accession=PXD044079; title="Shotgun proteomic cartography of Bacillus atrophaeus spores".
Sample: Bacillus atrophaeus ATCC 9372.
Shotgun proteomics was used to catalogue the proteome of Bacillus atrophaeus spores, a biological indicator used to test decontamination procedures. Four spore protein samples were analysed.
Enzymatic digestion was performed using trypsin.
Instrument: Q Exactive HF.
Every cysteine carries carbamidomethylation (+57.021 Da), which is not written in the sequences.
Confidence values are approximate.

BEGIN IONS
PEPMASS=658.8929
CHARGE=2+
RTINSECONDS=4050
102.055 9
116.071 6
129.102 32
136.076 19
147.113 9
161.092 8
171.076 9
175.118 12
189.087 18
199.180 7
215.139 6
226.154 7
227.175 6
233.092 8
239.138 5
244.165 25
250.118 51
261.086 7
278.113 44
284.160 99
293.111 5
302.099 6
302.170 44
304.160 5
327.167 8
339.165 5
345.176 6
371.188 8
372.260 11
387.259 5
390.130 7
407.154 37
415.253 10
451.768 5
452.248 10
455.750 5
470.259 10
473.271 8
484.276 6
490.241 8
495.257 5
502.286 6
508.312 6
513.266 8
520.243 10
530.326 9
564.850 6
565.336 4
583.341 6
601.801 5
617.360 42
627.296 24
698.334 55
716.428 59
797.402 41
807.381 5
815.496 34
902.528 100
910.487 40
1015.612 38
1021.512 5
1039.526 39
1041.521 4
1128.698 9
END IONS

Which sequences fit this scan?
* STLLSVVSSAKPK (prob. 99%)

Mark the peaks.
mz,ion
147.113,y1
244.165,y2
372.260,y3
530.326,y5
617.360,y6
716.428,y7
815.496,y8
902.528,y9
451.768,y9++
1015.612,y10
508.312,y10++
1128.698,y11
564.850,y11++
189.087,b2
302.170,b3
415.253,b4
502.286,b5
129.102,y1-H2O
226.154,y2-H2O
171.076,b2-H2O
284.160,b3-H2O
484.276,b5-H2O
583.341,b6-H2O
161.092,a2
387.259,a4
199.180,LL-CO internal
215.139,TL internal
227.175,LL internal
345.176,VSSA internal
Looks chimeric with: NYELVAHWER (2+), giving y1 175.118, b2 278.113, y2 304.160, b3 407.154, y3 490.241, y4 627.296, y5 698.334, y6 797.402, y7 910.487, y8 1039.526